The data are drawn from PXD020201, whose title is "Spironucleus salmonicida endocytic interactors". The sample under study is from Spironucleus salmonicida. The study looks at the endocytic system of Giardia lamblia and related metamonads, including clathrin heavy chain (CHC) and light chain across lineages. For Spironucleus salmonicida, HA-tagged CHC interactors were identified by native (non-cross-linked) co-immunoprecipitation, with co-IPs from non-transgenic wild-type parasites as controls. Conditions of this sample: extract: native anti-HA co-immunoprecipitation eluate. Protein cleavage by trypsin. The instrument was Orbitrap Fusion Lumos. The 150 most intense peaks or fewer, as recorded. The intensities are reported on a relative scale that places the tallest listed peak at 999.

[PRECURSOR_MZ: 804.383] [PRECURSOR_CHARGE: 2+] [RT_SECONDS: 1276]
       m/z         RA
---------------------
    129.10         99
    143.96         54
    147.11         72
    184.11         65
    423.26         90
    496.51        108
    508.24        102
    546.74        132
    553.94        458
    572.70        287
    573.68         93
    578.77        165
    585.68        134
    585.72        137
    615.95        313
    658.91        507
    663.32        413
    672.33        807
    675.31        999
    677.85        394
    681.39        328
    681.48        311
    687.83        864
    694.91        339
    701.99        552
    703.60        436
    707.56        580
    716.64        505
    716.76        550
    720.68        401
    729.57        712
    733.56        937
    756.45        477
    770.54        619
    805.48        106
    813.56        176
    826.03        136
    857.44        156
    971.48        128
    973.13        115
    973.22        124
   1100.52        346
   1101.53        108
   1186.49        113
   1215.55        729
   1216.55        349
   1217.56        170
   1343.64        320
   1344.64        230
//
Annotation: 147.11 is y1 +K, 423.26 is y3 +YI, 857.44 is y7, 971.48 is y8 +N, 1100.52 is y9 +E, 1215.55 is y10 +D, 1343.64 is y11 +K, 672.33 is y11^2+, 508.24 is b4, 129.10 is y1-H2O, 663.32 is y11-H2O^2+, 1101.53 is y9 iso1, 1216.55 is y10 iso1, 1217.56 is y10 iso2, 1344.64 is y11 iso1
ID: YTKDENFTGEYIK
Assignment confidence: confident
Modifications: none
Formula: C73H106N16O25
Monoisotopic mass: 1606.7515 Da
Share of listed intensity explained: 25%
Bonds covered: 7 of 12
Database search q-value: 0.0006
Taxon: Spironucleus salmonicida
Residues the ladder does not order: Y1-T2, F7-E10, Y11-I12